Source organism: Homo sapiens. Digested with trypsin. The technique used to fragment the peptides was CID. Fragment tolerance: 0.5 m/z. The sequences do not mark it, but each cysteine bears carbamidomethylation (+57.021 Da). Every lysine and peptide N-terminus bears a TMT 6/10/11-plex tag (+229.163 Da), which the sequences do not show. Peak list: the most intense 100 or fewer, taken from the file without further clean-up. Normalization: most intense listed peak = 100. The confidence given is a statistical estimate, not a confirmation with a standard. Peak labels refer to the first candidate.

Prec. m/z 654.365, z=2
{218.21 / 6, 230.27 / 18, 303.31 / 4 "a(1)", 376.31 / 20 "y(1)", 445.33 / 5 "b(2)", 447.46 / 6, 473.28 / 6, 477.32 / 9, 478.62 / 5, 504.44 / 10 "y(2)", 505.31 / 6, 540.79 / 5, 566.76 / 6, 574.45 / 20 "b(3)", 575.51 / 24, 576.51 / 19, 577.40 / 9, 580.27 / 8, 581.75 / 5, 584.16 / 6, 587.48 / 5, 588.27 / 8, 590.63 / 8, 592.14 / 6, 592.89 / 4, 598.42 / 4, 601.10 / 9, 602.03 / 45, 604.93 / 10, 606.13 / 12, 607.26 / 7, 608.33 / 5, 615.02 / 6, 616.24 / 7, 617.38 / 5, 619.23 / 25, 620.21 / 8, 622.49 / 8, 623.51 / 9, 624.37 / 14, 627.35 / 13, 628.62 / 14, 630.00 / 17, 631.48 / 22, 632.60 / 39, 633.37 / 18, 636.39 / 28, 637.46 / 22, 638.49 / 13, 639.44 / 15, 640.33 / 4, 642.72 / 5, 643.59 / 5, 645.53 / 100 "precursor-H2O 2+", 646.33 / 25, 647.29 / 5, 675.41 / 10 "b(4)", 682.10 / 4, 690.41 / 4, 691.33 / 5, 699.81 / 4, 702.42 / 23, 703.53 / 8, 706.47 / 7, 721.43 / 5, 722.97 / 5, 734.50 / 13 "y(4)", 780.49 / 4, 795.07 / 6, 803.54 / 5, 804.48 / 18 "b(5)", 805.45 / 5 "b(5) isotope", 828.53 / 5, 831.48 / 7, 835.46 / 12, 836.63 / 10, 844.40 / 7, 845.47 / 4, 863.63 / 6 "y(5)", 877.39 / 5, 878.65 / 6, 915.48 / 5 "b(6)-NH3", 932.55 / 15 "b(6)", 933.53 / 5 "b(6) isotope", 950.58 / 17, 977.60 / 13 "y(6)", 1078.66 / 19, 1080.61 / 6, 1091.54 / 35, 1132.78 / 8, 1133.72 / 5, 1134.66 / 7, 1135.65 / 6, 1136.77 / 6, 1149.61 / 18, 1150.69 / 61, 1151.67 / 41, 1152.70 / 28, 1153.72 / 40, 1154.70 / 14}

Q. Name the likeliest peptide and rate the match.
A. TNETEQK
Estimated probability: 90%
Could also be: QDETQTK - 5%
More than one sequence is compatible with the scan.

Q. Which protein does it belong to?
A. Coiled-coil domain-containing protein 186 (CCDC186, Q7Z3E2), residues 108 to 114.